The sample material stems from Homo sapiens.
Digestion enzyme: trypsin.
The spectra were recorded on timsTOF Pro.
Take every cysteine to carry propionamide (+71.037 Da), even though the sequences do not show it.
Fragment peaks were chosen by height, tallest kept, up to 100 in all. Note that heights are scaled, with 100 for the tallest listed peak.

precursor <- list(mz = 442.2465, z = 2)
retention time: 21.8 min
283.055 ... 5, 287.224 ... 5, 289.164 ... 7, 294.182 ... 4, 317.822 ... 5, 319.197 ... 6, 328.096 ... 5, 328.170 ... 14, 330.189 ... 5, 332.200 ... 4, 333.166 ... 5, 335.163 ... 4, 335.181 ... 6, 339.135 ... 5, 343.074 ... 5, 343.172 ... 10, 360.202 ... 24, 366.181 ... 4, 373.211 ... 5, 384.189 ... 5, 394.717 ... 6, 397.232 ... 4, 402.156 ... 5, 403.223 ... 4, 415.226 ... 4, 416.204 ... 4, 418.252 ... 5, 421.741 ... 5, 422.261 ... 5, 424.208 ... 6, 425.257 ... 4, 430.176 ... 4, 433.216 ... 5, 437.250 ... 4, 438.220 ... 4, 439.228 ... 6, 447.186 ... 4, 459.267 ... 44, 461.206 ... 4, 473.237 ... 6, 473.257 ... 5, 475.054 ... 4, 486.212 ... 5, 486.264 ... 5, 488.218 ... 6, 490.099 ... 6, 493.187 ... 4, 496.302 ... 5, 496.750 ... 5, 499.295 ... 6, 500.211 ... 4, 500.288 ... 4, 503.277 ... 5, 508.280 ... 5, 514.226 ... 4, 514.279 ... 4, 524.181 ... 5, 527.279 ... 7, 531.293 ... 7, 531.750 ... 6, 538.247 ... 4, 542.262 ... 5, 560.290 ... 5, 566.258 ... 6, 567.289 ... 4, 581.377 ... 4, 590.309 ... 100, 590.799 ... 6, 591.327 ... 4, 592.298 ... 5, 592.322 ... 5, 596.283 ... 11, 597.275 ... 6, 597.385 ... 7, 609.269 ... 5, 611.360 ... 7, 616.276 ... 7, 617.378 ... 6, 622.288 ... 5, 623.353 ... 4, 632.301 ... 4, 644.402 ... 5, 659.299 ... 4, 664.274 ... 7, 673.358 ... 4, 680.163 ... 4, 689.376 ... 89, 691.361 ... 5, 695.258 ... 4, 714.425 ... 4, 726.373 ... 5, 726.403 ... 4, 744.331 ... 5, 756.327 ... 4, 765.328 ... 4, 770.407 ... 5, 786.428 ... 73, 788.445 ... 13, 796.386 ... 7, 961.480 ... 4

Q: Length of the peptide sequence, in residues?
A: Its length is 9 residues.

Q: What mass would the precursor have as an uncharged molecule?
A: Applying (m/z − 1.00728) × 2 yields 882.478 Da.

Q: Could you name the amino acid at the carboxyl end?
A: That is arginine (R).

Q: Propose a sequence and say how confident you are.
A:
  PPVMVAGGR | 0.99

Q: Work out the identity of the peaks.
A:
m/z 289.16: y3
m/z 294.18: b3
m/z 328.17: PVM internal
m/z 343.17: y4-NH3
m/z 360.20: y4
m/z 459.27: y5
m/z 590.31: y6
m/z 689.38: y7
m/z 691.36: b8-H2O
m/z 786.43: y8

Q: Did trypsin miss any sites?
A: Missed sites: 0.

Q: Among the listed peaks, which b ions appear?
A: b3.

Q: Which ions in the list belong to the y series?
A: y3, y4, y5, y6, y7 and y8.